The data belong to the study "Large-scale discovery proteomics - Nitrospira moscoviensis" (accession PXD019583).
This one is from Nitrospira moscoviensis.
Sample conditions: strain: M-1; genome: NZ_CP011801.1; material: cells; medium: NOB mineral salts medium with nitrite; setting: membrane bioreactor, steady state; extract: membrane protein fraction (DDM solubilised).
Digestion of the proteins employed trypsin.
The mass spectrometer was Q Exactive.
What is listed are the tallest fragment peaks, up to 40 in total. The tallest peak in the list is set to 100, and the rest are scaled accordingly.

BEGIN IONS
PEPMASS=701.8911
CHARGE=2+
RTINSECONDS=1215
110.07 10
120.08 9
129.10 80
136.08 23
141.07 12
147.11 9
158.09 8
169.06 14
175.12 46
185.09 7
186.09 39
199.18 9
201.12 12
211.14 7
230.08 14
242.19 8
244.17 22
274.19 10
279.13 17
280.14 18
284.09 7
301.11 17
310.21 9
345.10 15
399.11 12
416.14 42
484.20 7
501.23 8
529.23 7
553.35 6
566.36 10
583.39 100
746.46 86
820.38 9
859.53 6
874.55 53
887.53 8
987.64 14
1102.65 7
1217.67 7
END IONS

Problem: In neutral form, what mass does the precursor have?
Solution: Multiplying (m/z − 1.00728) by 2 gives a neutral mass of 1401.768 Da.

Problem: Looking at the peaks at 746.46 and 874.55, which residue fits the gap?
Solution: The separation is 128.09, consistent with lysine (K) at residue mass 128.09.

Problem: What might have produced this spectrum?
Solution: ANDDLKYPLVVR, probability 99%

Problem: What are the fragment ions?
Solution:
| m/z | ion |
|---|---|
| 136.08 | Y immonium |
| 158.09 | a2 |
| 169.06 | b2-17 |
| 175.12 | y1 |
| 186.09 | b2 |
| 211.14 | internal PL |
| 230.08 | internal ND |
| 242.19 | internal LK |
| 274.19 | y2 |
| 284.09 | b3-17 |
| 301.11 | b3 |
| 310.21 | internal PLV |
| 345.10 | internal NDD |
| 399.11 | b4-17 |
| 416.14 | b4 |
| 501.23 | a5 |
| 529.23 | b5 |
| 566.36 | y5-17 |
| 583.39 | y5 |
| 746.46 | y6 |
| 820.38 | b7 |
| 874.55 | y7 |
| 987.64 | y8 |

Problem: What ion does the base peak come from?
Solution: m/z 583.39 = y5; the last 5 residues (PLVVR), charge 1+.